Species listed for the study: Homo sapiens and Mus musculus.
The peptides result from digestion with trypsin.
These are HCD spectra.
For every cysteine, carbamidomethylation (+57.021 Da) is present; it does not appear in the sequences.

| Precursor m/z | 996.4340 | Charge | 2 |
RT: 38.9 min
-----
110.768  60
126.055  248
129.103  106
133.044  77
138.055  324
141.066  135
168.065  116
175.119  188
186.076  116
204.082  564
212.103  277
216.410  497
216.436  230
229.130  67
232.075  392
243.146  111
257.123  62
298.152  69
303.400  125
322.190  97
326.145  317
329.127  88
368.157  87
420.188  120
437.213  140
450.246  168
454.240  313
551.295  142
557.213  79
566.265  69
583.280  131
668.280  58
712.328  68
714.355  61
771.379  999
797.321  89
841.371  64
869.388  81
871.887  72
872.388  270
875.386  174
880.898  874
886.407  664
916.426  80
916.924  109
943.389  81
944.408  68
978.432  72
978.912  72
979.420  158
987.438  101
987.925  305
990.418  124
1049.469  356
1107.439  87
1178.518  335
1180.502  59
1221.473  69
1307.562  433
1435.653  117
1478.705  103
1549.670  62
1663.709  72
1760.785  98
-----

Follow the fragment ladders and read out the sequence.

Taking the precursor at m/z 996.4340 with its charge of 2+, we get a neutral mass of 1990.853 Da.

Series: y; read from: C-terminus; start: water plus a proton (19.018):
y1 175.119: +156.101 = R
y2 322.190: +147.071 = F
y? 450.246: +128.056 = tentatively Q, or A + G, order unknown
y? 551.295: +101.049 = T
y? 714.355: +163.060 = Y
y? 771.379: +57.024 = G
y? 886.407: +115.028 = a gap consistent with D
y? 1049.469: +163.062 = Y
y? 1178.518: +129.049 = E
y? 1307.562: +129.044 = E
y? 1435.653: +128.091 = K
y? 1760.785: +325.132 = an unassigned stretch
Step from the final y ion to the whole peptide (MH+): 231.08 = tentatively A + C(+57.02), order unknown

Stepping through the b ions from the N-terminus, beginning from a proton (1.007):
b2 232.075: +231.068 = tentatively A + C(+57.02), order unknown
b3 329.127: +97.052 = P
b5 557.213: +228.086 = tentatively M + P, or N + N, order unknown
b? 943.389: +386.176 = an unassigned stretch
b? 1221.473: +278.084 = tentatively D + Y, or M + M(+15.99), order unknown

What the steps support is (231.068 Da)P(228.086 Da)KEEY(115.028 Da)GYT(128.056 Da)FR; they leave the rest open.

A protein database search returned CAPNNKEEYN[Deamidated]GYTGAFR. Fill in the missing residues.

- C[Carbamidomethyl]A: calculated 231.068, observed 231.068
- NN: calculated 228.086, observed 228.086
- N[Deamidated]: calculated 115.027, observed 115.028
- GA: calculated 128.059, observed 128.056
The peptide's calculated mass is 1990.848 Da.

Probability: 0.99
Annotated peaks: 133.04 is a1, 175.12 is y1, 204.08 is a2, 212.10 is internal PN, 232.08 is b2, 243.15 is internal NK, 322.19 is y2, 326.15 is internal PNN, 329.13 is b3, 450.25 is y4, 454.24 is internal PNNK, 551.30 is y5, 557.21 is b5, 583.28 is internal PNNKE, 668.28 is b6-NH3, 712.33 is internal PNNKEE, 714.36 is y6, 771.38 is y7, 797.32 is b7-NH3, 869.39 is y8-NH3, 871.89 is y15-H2O++, 872.39 is y15-NH3++, 880.90 is y15++, 886.41 is y8, 916.43 is y16++, 916.92 is y16++ 13C, 943.39 is b8, 987.44 is parent-H2O++, 987.93 is parent-NH3++, 1049.47 is y9, 1178.52 is y10, 1221.47 is b10, 1307.56 is y11, 1435.65 is y12, 1549.67 is y13, 1760.79 is y15